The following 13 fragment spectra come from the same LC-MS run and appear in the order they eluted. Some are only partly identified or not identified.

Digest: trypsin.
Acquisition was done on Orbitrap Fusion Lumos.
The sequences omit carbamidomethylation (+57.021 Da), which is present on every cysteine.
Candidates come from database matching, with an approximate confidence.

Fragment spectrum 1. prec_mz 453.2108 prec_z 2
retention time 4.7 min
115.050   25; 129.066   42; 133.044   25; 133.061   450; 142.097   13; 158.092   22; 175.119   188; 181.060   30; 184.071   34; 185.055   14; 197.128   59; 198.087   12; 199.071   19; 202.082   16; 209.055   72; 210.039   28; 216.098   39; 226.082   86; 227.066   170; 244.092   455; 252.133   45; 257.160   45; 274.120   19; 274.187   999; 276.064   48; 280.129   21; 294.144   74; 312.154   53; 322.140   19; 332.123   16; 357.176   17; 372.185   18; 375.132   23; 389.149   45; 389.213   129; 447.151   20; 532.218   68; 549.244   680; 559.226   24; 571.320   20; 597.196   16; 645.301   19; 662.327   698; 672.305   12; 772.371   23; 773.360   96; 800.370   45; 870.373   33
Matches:
  DQICDVR | almost certain, 99%
Ion assignments:
274.187  y2
662.327  y5
549.244  y4
244.092  b2
175.119  y1
227.066  b2-NH3
389.213  y3
773.360  y6-NH3
226.082  b2-H2O
532.218  y4-NH3
276.064  internal CD
389.149  internal ICD
257.160  y2-NH3
216.098  a2
133.044  imm. C(cam)
375.132  internal CDV
772.371  y6-H2O
158.092  y1-NH3
274.120  internal IC
645.301  y5-NH3
372.185  y3-NH3
357.176  b3

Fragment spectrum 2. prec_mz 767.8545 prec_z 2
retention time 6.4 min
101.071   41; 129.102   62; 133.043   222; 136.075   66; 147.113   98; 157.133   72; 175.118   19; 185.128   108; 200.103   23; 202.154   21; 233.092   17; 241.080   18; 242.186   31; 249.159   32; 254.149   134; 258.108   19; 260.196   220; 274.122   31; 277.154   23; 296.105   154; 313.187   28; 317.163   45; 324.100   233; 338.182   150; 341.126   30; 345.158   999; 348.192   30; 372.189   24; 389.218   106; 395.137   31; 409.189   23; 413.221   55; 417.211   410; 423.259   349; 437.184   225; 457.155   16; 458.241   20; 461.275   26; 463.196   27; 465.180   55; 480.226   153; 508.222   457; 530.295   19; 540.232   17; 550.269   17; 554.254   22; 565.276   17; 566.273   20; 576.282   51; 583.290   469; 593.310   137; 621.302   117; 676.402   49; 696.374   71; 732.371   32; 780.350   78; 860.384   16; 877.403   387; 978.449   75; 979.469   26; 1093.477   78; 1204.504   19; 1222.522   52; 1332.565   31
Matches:
  LAQEDTPPETDYR | almost certain, 99%
Ion assignments:
877.403  y7
338.182  y2
185.128  b2
780.350  y6
1093.477  y9
978.449  y8
157.133  a2
136.075  imm. Y
1222.522  y10
101.071  imm. Q
1332.565  y11-H2O
313.187  b3
554.254  y4
1204.504  y10-H2O
175.118  y1
540.232  b5-NH3
860.384  y7-NH3

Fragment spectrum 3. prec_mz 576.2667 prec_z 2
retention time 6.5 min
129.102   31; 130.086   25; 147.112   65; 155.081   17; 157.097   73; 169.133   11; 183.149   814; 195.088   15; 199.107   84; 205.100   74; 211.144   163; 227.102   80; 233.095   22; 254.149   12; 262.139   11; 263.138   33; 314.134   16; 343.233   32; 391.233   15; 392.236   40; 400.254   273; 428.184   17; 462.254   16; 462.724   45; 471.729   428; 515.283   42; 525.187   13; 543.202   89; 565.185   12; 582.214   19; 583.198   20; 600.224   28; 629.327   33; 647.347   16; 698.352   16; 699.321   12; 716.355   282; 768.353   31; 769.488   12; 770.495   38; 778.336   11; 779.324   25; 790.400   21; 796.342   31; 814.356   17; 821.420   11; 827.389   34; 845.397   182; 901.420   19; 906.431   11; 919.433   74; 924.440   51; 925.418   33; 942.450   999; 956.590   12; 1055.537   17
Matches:
  TMENVDSLDK | highly likely, 90%
Ion assignments:
205.100  a2
919.433  y8
147.112  y1
129.102  y1-H2O
130.086  y1-NH3
233.095  b2
901.420  y8-H2O
462.254  y4
262.139  y2

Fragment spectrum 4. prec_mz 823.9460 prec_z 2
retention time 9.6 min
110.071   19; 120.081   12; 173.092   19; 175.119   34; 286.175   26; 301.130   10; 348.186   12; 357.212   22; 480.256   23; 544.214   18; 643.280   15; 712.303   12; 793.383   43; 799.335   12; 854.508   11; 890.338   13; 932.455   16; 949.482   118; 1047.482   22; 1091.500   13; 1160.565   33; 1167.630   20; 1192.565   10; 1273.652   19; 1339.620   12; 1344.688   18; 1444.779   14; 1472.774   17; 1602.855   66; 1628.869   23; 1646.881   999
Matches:
  TALALLDRPSEYAAR | almost certain, 99%
Ion assignments:
1646.881  prec
949.482  y8
793.383  y7
175.119  y1
1160.565  y10-NH3
286.175  b3
480.256  y4
357.212  b4
1047.482  y9-NH3
1167.630  b11
173.092  b2
1273.652  y11-NH3
1344.688  y12-NH3
1472.774  b14
932.455  y8-NH3
1444.779  a14
854.508  b8

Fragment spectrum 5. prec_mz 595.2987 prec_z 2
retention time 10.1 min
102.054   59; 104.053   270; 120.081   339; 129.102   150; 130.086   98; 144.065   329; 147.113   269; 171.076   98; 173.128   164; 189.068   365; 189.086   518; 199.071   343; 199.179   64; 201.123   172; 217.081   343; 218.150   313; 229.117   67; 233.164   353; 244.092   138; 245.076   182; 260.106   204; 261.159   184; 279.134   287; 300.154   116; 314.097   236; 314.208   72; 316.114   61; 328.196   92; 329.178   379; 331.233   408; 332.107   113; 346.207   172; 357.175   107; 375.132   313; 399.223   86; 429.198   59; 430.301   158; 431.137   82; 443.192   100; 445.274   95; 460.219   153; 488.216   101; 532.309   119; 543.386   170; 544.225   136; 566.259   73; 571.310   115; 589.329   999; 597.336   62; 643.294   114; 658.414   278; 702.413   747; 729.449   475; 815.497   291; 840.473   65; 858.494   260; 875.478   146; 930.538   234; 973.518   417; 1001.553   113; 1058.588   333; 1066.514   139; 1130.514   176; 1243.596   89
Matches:
  DTDEADLVLAK | almost certain, 99%
Ion assignments:
189.086  a2
729.449  y7
973.518  y9
331.233  y3
199.071  b2-H2O
217.081  b2
218.150  y2
658.414  y6
147.113  y1
858.494  y8
314.097  b3-H2O
201.123  y2-NH3
543.386  y5
430.301  y4
129.102  y1-H2O
300.154  internal ADL
332.107  b3
130.086  y1-NH3
399.223  internal ADLV
431.137  internal DEAD
314.208  y3-NH3
316.114  internal DEA
102.054  imm. E
429.198  internal EADL

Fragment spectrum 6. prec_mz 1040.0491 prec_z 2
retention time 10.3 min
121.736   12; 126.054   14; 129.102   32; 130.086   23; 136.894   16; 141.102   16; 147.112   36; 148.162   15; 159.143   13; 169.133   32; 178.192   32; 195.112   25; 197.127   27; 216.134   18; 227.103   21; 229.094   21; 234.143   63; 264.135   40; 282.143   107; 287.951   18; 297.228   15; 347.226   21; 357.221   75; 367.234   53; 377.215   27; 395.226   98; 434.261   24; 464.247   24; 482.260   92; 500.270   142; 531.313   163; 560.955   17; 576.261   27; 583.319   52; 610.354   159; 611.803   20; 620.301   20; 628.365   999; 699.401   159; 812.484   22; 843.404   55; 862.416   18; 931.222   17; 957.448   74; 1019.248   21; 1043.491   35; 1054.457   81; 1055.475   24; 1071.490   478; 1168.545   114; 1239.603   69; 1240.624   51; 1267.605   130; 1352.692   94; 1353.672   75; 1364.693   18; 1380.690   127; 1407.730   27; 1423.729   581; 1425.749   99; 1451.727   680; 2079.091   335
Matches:
  SLRPEMENNPVLAPPSLSK | almost certain, 99%
Ion assignments:
628.365  y6
1451.727  b13
1423.729  a13
1071.490  b9
2079.091  prec
531.313  y5
610.354  y6-H2O
699.401  y7
1267.605  b11
1380.690  b12
1168.545  b10
282.143  internal PPS
395.226  internal PPSL
1352.692  a12
482.260  internal PPSLS
1054.457  b9-NH3
357.221  b3
957.448  b8
234.143  y2
843.404  b7
583.319  b5
264.135  internal PPS-H2O
147.112  y1
1043.491  a9
129.102  y1-H2O
169.133  internal PV-CO
197.127  internal PV
576.261  b10-NH3^2
195.112  internal PP
434.261  y4
130.086  y1-NH3
812.484  y8
229.094  internal NN
227.103  internal PE
347.226  y3
216.134  y2-H2O

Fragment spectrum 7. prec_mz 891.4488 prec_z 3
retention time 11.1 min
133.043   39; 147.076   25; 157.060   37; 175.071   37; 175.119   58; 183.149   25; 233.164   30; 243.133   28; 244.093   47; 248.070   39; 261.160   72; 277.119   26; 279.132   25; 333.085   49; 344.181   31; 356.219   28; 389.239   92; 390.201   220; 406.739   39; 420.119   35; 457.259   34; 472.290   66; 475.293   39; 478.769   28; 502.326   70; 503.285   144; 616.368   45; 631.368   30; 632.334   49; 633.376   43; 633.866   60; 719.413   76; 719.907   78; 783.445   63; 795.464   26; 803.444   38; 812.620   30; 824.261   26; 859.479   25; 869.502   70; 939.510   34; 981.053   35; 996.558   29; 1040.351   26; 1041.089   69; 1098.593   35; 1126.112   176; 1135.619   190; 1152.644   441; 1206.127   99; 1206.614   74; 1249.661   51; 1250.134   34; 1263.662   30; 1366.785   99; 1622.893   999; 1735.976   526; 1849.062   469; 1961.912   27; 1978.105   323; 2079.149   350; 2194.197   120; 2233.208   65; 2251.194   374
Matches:
  SSSCGDTELLGQATLPVGSPSRPLSR | almost certain, 99%
Ion assignments:
1622.893  y16
1735.976  y17
1849.062  y18
1152.644  y11
2251.194  y22
2079.149  y20
1978.105  y19
1135.619  y11-NH3
1126.112  y22^2
2194.197  y21
1206.127  y23^2
1366.785  y13
719.413  y14^2
472.290  y4
2233.208  y22-H2O
783.445  y15^2
175.119  y1
1249.661  y24^2
333.085  internal CGD
244.093  b3-H2O
633.376  y12^2
248.070  internal SC
133.043  imm. C(cam)
406.739  y7^2
803.444  y16-NH3^2
157.060  b2-H2O
175.071  b2
420.119  internal SCGD
981.053  y19-NH3^2
939.510  y9-NH3
344.181  internal TEL
478.769  y9^2
356.219  internal ELL
243.133  internal EL
824.261  b8
147.076  a2
859.479  y17-H2O^2

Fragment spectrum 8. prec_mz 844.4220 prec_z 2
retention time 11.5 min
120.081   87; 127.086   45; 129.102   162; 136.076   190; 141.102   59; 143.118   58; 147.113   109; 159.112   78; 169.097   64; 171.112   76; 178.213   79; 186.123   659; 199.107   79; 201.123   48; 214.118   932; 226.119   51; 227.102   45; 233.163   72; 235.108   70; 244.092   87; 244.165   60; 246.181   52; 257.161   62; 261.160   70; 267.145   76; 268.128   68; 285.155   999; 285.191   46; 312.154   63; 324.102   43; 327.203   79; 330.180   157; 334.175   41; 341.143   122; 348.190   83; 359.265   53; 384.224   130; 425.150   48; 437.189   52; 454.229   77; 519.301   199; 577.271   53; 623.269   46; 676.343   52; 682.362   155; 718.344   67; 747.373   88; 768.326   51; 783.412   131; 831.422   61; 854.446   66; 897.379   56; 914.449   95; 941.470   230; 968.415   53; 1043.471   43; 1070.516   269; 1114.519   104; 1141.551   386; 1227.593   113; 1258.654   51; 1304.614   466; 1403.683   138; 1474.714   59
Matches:
  NVAVYAESATYCLVK | almost certain, 99%
Ion assignments:
285.155  b3
214.118  b2
186.123  a2
1304.614  y11
1141.551  y10
1070.516  y9
941.470  y8
519.301  y4
136.076  imm. Y
129.102  y1-H2O
682.362  y5
1403.683  y12
783.412  y6
384.224  b4
147.113  y1
747.373  b7
171.112  internal VA
267.145  b3-H2O
235.108  internal YA
268.128  b3-NH3
854.446  y7
257.161  a3
1474.714  y13
143.118  internal VA-CO
359.265  y3
246.181  y2
425.150  internal TYC
324.102  internal YC
334.175  internal AVY

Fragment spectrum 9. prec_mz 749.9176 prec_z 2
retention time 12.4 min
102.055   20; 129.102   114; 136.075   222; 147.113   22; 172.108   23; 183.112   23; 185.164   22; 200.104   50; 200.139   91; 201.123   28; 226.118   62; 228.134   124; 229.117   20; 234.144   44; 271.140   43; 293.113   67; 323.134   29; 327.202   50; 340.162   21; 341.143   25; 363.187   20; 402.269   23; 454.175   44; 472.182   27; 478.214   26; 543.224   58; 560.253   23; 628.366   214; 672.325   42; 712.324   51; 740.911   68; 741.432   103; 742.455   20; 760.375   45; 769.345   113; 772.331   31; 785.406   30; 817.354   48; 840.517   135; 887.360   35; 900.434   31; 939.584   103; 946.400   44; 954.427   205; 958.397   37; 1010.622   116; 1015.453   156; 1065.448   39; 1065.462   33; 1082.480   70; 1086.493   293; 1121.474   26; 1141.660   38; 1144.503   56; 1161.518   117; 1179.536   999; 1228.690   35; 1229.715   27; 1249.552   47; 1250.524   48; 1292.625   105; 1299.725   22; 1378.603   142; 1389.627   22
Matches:
  QAASMAVVIPEAALK | almost certain, 99%
Ion assignments:
628.366  y6
840.517  y8
1010.622  y10
129.102  y1-H2O
939.584  y9
740.911  prec-H2O^2
543.224  b6-NH3
200.104  b2
271.140  b3
1141.660  y11
1228.690  y12
472.182  b5-NH3
341.143  b4-NH3
172.108  a2
402.269  y4
560.253  b6
1299.725  y13
147.113  y1
340.162  b4-H2O
102.055  imm. E

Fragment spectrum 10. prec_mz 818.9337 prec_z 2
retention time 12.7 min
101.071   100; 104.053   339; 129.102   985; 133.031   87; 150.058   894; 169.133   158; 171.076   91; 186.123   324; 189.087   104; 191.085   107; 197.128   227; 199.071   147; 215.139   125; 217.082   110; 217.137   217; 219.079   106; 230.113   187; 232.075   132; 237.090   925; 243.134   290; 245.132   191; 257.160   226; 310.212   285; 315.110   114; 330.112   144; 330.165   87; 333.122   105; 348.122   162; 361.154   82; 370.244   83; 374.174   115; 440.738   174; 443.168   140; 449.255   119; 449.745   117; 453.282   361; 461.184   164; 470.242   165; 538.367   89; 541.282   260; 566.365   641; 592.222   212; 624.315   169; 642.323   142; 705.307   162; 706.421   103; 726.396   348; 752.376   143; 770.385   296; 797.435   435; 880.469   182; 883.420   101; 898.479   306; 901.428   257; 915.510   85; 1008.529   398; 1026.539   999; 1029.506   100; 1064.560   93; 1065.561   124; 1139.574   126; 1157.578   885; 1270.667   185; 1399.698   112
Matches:
  AGSLKDPDVAELFFK | about even, 60%
Ion assignments:
129.102  y1-H2O
1065.561  y9
101.071  a2

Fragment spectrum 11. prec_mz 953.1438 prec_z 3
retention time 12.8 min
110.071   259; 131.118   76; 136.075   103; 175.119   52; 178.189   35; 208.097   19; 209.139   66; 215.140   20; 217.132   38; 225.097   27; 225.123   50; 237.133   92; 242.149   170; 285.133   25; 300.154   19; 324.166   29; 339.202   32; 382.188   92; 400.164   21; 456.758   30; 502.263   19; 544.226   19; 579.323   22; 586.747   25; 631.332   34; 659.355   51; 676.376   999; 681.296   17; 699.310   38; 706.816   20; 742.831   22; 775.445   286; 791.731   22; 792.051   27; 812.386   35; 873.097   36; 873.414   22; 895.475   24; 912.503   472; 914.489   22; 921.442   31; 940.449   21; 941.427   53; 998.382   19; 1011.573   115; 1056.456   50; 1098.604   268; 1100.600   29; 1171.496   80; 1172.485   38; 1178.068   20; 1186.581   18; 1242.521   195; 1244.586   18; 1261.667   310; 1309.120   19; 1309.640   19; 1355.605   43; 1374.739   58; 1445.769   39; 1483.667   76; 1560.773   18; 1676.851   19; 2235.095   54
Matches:
  LQPFHSTELEDDAIYSVHVPAGLYR | almost certain, 99%
Ion assignments:
676.376  y6
912.503  y8
1261.667  y11
775.445  y7
1098.604  y10
110.071  imm. H
242.149  b2
1011.573  y9
136.075  imm. Y
237.133  internal VH
382.188  internal PFH
1483.667  b13
209.139  internal VH-CO
1374.739  y12
2235.095  y20
175.119  y1
659.355  y6-NH3
225.123  b2-NH3
699.310  internal PFHSTE
631.332  y11^2
339.202  b3
456.758  y8^2
324.166  internal SVH
225.097  internal HS
285.133  internal FH
895.475  y8-NH3
579.323  y5
940.449  b8
706.816  b12^2
1178.068  y21-NH3^2
300.154  internal DAI
502.263  internal PAGLY
1186.581  y21^2

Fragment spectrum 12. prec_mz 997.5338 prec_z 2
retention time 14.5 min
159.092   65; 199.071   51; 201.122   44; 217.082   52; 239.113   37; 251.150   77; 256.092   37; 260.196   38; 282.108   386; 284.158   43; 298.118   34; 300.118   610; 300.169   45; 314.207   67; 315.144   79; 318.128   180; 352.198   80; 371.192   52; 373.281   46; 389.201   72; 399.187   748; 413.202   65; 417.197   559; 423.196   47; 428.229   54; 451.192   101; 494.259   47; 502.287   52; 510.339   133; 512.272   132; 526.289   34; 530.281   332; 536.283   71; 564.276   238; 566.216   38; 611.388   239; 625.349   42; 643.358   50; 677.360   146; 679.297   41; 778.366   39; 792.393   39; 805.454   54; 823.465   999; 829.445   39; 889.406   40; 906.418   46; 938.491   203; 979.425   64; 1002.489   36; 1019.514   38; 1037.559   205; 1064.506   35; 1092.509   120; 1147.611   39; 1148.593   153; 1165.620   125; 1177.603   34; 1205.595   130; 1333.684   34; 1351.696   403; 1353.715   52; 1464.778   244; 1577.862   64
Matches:
  DTTVIIWQVDPDTHLLK | almost certain, 99%
Ion assignments:
823.465  y7
399.187  b4-H2O
300.118  b3-H2O
417.197  b4
1351.696  y11
530.281  b5
1464.778  y12
611.388  y5
564.276  internal PDTHL
1037.559  y9
938.491  y8
318.128  b3
1148.593  y10-NH3
677.360  internal PDTHLL
510.339  y4
512.272  b5-H2O
1165.620  y10
451.192  internal PDTH
352.198  internal THL
315.144  internal WQ
251.150  internal HL
389.201  a4
314.207  internal TVI
159.092  imm. W
1577.862  y13
428.229  internal IWQ
805.454  y7-H2O
217.082  b2
502.287  a5
199.071  b2-H2O
643.358  b6
373.281  y3
300.169  internal IW
201.122  internal TV
625.349  b6-H2O
829.445  b7
1147.611  y10-H2O
260.196  y2
239.113  internal TH
1333.684  y11-H2O

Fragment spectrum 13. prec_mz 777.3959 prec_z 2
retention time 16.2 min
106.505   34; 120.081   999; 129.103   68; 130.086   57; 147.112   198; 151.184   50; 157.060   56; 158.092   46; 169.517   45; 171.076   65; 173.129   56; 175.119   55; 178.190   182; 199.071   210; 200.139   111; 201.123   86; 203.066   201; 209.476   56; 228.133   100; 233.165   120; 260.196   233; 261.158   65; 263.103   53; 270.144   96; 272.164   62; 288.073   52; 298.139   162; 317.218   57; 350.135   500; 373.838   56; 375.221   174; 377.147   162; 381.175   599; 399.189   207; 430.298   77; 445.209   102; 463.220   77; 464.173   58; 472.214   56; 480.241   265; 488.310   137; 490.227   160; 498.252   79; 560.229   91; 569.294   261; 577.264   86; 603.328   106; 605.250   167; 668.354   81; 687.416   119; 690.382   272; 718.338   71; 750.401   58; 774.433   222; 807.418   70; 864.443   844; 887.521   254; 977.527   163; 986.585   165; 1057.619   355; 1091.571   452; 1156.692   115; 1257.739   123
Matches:
  SDFINIGGFDLDIK | almost certain, 99%
Ion assignments:
120.081  imm. F
864.443  y8
350.135  b3
1091.571  y10
260.196  y2
203.066  b2
147.112  y1
375.221  y3
977.527  y9
377.147  internal GGFD
490.227  internal DFIN
488.310  y4
233.165  internal FI-CO
200.139  internal IN-CO
603.328  y5
445.209  b4-H2O
228.133  internal IN
560.229  b5-NH3
577.264  b5
463.220  b4
807.418  y7
129.103  y1-H2O
261.158  internal FI
750.401  y6
130.086  y1-NH3
263.103  internal DF